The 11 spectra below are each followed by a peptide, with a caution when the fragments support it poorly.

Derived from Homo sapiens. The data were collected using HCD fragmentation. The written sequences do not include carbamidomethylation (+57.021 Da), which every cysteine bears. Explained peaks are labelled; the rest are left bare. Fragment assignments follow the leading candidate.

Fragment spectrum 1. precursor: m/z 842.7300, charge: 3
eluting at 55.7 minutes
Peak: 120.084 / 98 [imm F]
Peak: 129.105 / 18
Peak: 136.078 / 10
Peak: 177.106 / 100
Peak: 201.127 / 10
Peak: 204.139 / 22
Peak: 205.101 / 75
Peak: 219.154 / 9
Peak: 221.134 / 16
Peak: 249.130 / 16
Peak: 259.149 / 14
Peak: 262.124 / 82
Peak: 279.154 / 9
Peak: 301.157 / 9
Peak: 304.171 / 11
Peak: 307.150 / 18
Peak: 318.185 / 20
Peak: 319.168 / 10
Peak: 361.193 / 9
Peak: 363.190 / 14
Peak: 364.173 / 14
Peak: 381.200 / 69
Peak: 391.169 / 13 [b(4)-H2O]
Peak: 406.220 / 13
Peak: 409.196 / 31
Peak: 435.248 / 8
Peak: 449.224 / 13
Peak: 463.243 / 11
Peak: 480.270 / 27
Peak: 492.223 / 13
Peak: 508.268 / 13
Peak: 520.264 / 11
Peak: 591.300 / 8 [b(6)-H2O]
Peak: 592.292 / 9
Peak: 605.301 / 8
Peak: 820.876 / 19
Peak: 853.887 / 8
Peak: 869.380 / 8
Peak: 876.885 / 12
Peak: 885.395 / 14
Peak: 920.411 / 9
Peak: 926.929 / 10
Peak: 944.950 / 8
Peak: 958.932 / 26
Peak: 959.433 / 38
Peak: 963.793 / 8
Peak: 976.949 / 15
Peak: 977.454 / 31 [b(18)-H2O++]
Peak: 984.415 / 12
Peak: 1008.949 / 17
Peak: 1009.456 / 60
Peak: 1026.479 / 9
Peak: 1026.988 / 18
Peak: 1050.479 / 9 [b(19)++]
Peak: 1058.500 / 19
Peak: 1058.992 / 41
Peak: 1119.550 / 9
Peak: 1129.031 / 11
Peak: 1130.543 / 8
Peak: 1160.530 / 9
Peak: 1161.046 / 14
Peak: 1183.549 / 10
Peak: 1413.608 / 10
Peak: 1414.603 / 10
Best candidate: GFGFVTFEN[+0.9840]SADADRAREKLHGT
Probability correct: 40%
Other contenders: GFGFVTFENSADADRAREKLHGT selected as M+1 (20%); none of these (40%)

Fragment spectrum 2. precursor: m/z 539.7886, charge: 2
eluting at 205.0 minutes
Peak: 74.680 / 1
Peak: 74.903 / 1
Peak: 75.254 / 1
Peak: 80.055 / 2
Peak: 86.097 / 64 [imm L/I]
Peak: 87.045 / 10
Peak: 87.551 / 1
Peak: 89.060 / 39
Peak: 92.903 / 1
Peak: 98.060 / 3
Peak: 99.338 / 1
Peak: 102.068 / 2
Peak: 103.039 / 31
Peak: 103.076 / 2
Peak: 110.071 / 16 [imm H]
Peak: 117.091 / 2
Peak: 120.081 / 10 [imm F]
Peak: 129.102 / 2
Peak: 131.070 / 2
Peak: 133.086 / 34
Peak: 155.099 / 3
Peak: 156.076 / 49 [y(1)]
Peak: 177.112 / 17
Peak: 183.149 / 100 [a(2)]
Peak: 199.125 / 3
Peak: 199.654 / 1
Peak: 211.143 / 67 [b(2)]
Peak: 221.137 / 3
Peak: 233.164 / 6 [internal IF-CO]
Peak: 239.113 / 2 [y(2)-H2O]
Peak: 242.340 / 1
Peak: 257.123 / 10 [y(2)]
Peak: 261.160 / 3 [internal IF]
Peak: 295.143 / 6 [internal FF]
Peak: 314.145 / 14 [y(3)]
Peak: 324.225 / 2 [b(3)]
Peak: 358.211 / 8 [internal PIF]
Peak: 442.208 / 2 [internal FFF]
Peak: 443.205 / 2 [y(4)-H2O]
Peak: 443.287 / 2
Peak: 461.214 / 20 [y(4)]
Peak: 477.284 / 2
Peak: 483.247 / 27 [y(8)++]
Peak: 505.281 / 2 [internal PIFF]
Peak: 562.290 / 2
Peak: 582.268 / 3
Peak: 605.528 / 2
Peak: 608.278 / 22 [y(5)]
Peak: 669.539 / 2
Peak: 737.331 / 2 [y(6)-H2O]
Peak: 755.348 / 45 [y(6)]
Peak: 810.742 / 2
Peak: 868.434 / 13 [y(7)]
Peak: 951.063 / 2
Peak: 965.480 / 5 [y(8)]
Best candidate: LPIFFFGTH
Probability correct: 99%
Other contenders: nothing close
Mods: none | Precursor mass error: -2.0 ppm | Order not fixed by the main ion series: none

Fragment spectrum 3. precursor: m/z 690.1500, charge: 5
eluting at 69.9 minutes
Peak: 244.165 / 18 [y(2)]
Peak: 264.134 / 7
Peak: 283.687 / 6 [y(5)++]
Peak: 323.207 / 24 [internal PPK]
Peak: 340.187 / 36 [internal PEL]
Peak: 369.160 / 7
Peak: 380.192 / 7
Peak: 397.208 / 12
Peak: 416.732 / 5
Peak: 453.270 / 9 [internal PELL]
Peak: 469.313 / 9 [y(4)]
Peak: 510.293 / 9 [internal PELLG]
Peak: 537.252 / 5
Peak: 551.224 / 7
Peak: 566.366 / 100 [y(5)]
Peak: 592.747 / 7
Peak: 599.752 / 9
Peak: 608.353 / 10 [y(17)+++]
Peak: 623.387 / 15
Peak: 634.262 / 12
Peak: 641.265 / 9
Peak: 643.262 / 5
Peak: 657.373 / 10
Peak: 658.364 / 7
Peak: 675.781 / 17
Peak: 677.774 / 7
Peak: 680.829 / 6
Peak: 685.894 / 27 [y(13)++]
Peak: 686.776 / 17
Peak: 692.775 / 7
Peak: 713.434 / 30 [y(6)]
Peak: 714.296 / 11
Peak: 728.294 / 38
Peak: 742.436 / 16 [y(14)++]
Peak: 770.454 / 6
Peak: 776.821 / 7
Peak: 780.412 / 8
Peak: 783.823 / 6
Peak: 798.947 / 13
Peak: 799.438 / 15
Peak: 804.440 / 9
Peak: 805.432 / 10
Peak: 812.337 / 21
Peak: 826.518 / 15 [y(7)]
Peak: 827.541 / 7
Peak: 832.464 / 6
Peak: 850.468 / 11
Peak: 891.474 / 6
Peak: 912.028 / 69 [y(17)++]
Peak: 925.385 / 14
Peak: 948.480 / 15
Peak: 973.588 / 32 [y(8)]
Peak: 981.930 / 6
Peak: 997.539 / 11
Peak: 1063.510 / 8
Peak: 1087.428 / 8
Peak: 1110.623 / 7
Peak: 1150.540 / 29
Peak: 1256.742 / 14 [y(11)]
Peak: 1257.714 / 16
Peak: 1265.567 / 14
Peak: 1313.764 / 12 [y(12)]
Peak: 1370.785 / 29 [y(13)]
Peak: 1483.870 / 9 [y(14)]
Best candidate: KSCDTPPPCPRCPAPELLGGPSVFLFPPKPK
Probability correct: 90%
Other contenders: nothing close
Mods: only the fixed ones | Precursor mass error: -6.2 ppm | Order not fixed by the main ion series: K1-A14, P15-L17, P21-V23, P28-K29, P30-K31

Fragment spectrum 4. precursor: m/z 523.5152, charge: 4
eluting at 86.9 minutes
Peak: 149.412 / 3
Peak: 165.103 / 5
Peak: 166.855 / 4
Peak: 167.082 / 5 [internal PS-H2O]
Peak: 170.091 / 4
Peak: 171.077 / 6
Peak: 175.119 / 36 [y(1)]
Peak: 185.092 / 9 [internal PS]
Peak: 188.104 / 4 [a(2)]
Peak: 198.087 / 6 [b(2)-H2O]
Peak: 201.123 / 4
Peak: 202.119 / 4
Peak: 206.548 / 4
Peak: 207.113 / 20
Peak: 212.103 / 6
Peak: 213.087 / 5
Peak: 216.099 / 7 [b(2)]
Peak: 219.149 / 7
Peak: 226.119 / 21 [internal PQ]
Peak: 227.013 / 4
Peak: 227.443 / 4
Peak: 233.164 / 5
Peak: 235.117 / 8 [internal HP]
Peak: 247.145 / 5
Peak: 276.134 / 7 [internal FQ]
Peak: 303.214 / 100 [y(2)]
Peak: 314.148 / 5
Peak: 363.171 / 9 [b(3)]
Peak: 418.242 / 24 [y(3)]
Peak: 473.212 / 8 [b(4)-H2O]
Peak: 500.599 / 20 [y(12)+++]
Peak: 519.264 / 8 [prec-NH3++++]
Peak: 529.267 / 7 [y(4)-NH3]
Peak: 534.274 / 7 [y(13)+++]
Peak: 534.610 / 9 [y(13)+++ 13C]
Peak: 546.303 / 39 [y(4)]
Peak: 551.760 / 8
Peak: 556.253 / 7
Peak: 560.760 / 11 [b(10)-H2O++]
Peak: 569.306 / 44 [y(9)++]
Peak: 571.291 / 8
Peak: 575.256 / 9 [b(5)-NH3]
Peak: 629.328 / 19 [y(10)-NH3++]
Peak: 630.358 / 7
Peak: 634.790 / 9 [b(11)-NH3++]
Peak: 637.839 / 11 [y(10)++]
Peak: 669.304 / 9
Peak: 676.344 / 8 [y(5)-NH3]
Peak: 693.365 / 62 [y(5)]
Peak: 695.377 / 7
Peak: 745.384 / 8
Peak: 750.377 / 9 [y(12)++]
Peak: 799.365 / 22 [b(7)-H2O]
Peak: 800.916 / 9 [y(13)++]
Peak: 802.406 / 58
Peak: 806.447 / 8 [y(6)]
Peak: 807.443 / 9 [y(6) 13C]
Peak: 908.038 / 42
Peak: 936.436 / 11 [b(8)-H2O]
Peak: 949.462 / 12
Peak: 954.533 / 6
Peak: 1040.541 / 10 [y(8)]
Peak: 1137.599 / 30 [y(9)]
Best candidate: QSFQTPQHPSFLFQDKR
Probability correct: 99%
Other contenders: nothing close
Mods: none | Precursor mass error: -0.8 ppm | Order not fixed by the main ion series: Q1-S2, P6-Q7, S10-F11

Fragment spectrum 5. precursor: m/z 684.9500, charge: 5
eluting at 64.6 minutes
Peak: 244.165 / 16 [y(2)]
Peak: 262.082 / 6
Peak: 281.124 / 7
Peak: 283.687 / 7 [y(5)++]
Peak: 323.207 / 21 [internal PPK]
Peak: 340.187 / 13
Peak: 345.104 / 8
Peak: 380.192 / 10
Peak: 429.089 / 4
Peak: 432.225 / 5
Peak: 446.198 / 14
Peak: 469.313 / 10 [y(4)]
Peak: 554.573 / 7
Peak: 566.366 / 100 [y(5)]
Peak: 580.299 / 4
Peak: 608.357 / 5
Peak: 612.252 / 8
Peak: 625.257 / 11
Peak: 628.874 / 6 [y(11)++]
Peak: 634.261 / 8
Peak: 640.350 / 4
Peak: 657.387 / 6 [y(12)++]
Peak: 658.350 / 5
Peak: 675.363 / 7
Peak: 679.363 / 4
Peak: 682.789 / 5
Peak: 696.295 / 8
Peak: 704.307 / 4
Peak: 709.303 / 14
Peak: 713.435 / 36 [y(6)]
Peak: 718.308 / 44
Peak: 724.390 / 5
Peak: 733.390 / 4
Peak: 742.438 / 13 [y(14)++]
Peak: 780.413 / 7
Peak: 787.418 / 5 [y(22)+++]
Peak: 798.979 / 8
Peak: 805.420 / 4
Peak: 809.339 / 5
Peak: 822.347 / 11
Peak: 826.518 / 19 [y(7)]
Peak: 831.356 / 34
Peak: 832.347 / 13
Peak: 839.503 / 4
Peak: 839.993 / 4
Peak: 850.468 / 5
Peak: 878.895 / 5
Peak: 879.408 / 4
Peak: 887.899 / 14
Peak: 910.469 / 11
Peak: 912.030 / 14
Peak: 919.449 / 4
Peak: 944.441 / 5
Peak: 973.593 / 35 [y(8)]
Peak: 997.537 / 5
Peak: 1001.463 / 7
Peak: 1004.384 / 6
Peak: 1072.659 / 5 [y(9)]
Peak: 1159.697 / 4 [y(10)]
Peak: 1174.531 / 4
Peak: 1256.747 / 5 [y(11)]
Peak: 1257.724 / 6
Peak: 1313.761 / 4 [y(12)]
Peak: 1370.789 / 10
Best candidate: VERKCCVECPPCPAPPVAGPSVFLFPPKPK
Probability correct: 90%
Other contenders: nothing close
Mods: only the fixed ones | Precursor mass error: +3.5 ppm | Order not fixed by the main ion series: V1-E8, C9-P16, V17-A18, P27-K28, P29-K30

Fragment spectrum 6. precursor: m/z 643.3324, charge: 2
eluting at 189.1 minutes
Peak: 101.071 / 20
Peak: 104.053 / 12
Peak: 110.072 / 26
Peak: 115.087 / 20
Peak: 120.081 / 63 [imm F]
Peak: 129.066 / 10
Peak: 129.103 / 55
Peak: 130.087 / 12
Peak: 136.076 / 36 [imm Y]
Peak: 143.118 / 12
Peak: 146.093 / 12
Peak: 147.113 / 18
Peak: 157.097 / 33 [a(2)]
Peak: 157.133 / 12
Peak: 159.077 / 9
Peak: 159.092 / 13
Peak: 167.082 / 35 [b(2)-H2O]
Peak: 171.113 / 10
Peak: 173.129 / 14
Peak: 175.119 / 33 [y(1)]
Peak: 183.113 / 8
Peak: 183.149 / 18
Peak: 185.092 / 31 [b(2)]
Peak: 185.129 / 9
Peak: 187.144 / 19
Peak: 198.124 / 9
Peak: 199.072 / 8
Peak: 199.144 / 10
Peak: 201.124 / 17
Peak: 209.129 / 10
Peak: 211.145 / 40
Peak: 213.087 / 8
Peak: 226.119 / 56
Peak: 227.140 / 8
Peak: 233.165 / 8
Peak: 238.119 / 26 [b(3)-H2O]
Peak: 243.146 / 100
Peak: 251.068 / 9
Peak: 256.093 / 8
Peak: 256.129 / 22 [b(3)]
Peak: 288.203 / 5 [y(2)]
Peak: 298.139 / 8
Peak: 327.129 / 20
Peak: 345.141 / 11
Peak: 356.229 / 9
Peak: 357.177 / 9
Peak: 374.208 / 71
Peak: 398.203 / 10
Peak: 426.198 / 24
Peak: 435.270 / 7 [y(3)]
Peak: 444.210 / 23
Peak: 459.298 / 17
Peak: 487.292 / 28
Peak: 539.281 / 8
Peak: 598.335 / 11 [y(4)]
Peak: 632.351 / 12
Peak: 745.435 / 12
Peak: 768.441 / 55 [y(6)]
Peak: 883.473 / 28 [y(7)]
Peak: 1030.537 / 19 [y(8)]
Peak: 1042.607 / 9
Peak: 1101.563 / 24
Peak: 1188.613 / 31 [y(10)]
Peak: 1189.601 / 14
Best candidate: PSAFDGLYFLR
Probability correct: 99%
Other contenders: nothing close
Mods: none | Precursor mass error: -0.0 ppm | Order not fixed by the main ion series: G6-L7

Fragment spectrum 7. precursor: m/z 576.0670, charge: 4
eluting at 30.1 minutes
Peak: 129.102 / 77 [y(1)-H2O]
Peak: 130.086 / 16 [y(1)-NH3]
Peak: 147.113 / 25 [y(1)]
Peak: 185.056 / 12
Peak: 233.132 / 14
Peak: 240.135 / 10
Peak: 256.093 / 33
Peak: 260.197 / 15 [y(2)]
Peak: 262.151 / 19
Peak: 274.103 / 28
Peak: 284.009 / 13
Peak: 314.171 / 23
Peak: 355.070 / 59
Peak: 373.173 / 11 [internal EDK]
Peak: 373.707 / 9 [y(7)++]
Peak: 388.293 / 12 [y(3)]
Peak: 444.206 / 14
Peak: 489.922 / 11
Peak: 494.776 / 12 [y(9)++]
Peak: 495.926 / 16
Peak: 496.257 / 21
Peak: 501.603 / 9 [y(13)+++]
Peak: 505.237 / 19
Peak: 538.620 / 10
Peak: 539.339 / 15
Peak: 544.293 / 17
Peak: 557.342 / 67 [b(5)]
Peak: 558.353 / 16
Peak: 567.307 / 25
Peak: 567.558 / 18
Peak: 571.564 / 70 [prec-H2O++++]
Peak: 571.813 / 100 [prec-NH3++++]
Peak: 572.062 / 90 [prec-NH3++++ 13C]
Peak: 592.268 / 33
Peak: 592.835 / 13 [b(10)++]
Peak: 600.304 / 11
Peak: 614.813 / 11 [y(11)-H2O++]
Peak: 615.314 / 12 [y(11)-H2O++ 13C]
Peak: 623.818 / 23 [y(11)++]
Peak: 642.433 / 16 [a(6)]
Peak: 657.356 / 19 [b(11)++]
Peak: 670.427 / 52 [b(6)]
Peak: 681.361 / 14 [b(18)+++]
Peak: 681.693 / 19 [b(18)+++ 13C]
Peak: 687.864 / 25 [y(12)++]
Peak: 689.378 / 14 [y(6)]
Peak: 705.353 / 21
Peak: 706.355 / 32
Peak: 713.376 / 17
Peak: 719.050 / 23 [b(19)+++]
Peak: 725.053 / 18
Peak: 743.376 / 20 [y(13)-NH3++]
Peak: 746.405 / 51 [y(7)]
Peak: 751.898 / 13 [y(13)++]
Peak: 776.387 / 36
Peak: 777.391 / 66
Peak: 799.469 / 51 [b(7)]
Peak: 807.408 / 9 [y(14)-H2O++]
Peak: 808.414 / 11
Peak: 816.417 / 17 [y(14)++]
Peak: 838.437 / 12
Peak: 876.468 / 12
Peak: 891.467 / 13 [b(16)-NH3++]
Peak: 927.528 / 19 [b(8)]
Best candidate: RIISSIEQKEENKGGEDKLK
Probability correct: 99%
Other contenders: nothing close
Mods: none | Precursor mass error: +2.3 ppm | Order not fixed by the main ion series: R1-S5, N12-K13, G15-D17

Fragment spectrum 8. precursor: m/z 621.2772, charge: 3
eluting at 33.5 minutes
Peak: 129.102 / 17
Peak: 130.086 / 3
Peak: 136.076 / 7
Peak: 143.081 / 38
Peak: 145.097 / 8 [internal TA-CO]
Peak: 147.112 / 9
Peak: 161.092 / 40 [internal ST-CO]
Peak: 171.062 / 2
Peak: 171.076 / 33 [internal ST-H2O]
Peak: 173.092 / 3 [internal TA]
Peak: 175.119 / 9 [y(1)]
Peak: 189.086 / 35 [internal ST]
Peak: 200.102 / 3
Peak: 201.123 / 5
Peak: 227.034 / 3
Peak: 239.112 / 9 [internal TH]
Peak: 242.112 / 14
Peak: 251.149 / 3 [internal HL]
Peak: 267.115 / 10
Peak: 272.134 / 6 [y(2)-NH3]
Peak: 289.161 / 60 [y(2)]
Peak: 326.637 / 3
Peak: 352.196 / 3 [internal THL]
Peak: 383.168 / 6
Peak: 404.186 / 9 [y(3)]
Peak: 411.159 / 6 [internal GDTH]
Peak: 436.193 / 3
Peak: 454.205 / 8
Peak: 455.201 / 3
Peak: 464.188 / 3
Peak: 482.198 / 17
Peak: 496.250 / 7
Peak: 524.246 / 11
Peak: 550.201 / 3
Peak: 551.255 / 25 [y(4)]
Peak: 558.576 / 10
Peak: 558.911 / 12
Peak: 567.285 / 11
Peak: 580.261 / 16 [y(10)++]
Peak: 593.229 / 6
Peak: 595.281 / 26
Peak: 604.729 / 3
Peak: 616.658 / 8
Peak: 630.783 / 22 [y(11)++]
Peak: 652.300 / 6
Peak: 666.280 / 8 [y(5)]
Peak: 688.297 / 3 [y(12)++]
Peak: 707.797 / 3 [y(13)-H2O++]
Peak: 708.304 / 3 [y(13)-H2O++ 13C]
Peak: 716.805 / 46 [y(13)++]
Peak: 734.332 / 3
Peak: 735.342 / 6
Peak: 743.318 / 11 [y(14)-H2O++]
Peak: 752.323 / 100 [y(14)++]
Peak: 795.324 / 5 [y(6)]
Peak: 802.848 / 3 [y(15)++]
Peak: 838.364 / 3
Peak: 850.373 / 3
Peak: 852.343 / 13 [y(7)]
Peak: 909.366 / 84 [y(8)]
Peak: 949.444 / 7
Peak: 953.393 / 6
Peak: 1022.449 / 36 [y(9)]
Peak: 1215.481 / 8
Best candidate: [+42.0106]-KSTAGDTHLGGEDFDNR
Probability correct: 85%
Other contenders: none of these (15%)
Mods: acetylation on the N-terminus | Precursor mass error: -7.5 ppm | Order not fixed by the main ion series: K1-S2

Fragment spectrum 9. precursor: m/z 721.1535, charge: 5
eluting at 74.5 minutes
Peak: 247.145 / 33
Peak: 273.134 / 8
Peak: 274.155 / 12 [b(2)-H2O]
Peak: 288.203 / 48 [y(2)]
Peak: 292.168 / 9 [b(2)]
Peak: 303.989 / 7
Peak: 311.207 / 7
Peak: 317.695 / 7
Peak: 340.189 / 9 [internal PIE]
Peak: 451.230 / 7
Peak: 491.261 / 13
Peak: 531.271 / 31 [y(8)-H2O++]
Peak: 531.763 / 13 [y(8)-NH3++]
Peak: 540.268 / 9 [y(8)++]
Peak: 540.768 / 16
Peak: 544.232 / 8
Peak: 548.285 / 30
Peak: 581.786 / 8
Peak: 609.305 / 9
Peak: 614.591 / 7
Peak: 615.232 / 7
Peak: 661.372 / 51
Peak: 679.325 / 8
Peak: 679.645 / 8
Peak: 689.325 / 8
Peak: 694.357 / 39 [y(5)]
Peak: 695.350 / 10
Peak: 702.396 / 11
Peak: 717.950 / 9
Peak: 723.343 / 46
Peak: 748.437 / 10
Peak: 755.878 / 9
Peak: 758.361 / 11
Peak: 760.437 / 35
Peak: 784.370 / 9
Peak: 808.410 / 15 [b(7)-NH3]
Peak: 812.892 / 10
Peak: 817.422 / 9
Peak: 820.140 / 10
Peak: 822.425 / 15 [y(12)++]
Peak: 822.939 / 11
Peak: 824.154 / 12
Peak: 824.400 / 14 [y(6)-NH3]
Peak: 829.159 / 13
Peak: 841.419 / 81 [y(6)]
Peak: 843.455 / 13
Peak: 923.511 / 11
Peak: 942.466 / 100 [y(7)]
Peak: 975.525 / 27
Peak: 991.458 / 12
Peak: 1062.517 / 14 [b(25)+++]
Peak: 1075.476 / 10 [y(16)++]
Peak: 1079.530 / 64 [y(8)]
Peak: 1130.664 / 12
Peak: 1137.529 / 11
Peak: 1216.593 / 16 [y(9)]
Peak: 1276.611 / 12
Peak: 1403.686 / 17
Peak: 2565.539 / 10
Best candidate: KYPIEHGIITNWDDM[+15.9949]EKIWHHTFYNELR
Probability correct: 90%
Other contenders: nothing close
Mods: oxidation on M15 | Precursor mass error: +1.7 ppm | Order not fixed by the main ion series: K1-Y2, P3-W12, D13-E16, K17-W19, Y24-N25, L27-R28

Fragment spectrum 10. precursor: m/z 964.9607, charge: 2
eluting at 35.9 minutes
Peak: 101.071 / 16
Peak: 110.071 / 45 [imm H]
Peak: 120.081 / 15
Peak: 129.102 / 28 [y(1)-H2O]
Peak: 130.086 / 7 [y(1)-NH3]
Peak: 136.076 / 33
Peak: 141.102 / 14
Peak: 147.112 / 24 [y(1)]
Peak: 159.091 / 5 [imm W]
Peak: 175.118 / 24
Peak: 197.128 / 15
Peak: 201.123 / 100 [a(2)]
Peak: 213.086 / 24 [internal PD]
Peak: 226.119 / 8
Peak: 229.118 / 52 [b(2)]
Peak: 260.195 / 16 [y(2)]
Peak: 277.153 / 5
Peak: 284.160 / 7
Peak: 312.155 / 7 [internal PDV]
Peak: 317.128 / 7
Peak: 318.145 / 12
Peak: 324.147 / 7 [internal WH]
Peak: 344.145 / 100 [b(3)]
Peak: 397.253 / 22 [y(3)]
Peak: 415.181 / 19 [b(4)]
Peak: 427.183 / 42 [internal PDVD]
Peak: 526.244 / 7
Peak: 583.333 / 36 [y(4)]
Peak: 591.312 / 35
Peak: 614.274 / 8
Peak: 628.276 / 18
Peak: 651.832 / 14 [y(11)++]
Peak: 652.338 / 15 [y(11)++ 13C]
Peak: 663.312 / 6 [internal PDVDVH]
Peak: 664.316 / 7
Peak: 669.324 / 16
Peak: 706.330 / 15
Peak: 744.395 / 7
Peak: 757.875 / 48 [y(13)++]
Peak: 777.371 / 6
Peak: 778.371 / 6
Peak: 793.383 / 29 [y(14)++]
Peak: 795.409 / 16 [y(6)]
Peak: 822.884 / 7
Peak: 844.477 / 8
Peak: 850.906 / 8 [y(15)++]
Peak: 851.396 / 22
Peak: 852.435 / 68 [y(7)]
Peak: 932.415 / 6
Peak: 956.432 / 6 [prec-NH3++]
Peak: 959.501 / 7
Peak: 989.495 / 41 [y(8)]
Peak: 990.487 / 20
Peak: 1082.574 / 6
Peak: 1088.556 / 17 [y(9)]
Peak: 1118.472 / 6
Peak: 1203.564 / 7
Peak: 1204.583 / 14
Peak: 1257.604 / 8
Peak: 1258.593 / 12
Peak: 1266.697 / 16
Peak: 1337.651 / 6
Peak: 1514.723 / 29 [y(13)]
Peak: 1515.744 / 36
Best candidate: DIN[+0.9840]APDVDVHGPDWHLK
Probability correct: 99%
Other contenders: nothing close
Mods: deamidation on N3 | Precursor mass error: +0.2 ppm | Order not fixed by the main ion series: D1-I2, P5-D6, V7-D8, P12-D13

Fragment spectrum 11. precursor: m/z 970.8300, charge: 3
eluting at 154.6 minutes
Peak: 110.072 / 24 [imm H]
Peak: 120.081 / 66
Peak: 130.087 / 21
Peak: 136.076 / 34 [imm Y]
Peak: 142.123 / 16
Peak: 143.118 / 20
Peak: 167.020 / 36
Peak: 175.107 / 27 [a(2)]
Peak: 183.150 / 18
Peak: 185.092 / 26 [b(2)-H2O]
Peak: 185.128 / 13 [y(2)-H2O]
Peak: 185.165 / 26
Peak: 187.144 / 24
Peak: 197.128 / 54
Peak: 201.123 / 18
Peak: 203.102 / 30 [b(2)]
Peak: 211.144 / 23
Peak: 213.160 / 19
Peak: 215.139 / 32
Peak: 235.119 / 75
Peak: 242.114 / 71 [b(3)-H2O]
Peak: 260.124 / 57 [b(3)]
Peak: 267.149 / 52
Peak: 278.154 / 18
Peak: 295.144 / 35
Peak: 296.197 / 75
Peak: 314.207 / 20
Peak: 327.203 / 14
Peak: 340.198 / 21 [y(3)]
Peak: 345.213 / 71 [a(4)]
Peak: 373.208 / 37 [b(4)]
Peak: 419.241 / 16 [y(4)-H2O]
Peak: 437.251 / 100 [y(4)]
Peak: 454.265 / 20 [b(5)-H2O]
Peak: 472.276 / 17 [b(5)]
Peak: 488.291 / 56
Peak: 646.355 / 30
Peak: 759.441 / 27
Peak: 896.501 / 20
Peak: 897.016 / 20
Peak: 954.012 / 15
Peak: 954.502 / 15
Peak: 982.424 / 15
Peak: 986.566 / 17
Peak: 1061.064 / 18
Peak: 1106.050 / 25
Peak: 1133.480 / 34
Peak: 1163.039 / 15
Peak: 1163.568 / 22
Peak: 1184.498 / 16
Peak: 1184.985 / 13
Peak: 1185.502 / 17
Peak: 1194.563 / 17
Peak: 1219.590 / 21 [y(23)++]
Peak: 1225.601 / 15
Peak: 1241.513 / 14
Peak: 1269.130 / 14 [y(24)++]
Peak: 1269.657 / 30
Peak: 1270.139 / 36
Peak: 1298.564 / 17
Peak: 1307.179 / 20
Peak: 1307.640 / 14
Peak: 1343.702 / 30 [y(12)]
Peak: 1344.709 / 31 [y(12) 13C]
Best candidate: TTGIVLDSGDGVTHNVPIYEGYALPHAI selected as M+1
Probability correct: 85%
Other contenders: none of these (15%)
Mods: none | Order not fixed by the main ion series: L6-V16, P17-L24, H26-I28